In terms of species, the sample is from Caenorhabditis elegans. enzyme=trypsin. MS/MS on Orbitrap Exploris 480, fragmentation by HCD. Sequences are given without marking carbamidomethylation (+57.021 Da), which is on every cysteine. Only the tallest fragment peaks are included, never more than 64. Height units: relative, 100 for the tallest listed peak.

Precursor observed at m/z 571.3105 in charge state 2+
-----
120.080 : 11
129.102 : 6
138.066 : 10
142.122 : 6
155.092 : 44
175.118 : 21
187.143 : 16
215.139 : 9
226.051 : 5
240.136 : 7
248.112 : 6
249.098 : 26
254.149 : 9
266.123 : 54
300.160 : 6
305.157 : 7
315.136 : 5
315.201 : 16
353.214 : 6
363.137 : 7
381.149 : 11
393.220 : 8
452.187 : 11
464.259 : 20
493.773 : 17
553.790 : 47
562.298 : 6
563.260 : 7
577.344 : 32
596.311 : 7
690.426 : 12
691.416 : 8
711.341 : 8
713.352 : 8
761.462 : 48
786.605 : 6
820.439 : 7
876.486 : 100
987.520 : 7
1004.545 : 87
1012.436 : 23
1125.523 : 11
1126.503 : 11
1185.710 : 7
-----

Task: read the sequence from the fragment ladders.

The precursor appears at m/z 571.3105 with charge 2+; its neutral mass is 1140.606 Da.

Beginning at water plus a proton (19.018), read the y ions from the C-terminus:
y1 175.118: +156.100 = R
y3 393.220: +218.102 = a gap consistent with A + F
y4 464.259: +71.039 = A
y5 577.344: +113.085 = L/I
y6 690.426: +113.082 = L/I
y7 761.462: +71.036 = A
y8 876.486: +115.024 = D
y9 1004.545: +128.059 = Q
Last y ion to whole peptide (MH+): 137.07 = H

With a proton (1.007) as the starting point, the b ladder from the N-terminus reads:
b2 266.123: +265.116 = a gap consistent with H + Q
b3 381.149: +115.026 = D
b4 452.187: +71.038 = A

Result: HQDALLA<218.102>R, incomplete where a mass is shown. L stands for leucine or isoleucine, which have the same mass.

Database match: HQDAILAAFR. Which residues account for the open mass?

The gap of 218.102 is AF, calculated 218.106.
Total: 1140.604 Da calculated, 1140.606 Da from the precursor.

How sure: firm
Fragment annotation:
* 120.080 = Imm-F
* 175.118 = y1
* 248.112 = b2-H2O
* 249.098 = b2-NH3
* 266.123 = b2
* 305.157 = y2-NH3
* 363.137 = b3-H2O
* 381.149 = b3
* 393.220 = y3
* 452.187 = b4
* 464.259 = y4
* 493.773 = y9-H2O++
* 562.298 = precursor-H2O++
* 577.344 = y5
* 690.426 = y6
* 761.462 = y7
* 876.486 = y8
* 987.520 = y9-NH3
* 1004.545 = y9